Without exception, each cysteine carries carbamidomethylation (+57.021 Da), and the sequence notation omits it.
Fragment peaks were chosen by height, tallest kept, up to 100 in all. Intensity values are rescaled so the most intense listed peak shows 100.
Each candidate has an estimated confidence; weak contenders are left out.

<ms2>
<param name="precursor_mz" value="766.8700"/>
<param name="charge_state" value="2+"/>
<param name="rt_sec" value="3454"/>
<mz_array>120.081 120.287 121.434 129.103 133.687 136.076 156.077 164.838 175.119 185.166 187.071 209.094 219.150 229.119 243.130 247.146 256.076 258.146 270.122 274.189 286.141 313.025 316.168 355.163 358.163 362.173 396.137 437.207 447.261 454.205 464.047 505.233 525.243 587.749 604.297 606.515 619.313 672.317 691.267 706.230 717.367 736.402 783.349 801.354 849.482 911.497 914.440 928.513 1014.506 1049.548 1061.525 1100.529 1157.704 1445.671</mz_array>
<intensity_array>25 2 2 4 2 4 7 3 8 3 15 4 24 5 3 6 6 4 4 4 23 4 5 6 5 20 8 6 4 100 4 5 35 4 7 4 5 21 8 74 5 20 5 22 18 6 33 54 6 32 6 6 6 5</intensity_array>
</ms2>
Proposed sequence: GEVFSVLEFAPSNH, fairly high, 90%
Bond coverage: 10 of 13 | Protein match: (E3-independent) E2 ubiquitin-conjugating enzyme (UBE2O, Q9C0C9) | Location: 926-939 | Organism: Homo sapiens | Measured neutral mass: 1531.725 Da
Peak annotations:
120.081: Imm-F
156.077: y1
187.071: b2
219.150: int(VF-CO)
229.119: int(EV)
247.146: int(VF)
258.146: a3
270.122: y2
286.141: b3
316.168: int(FAP)
447.261: int(FSVL)
454.205: y4
525.243: y5
619.313: b6
672.317: y6
783.349: y7-H2O
801.354: y7
914.440: y8
1061.525: b10-H2O
1100.529: y10

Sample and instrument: The biological material was derived from Homo sapiens. Which fragmentation method? HCD.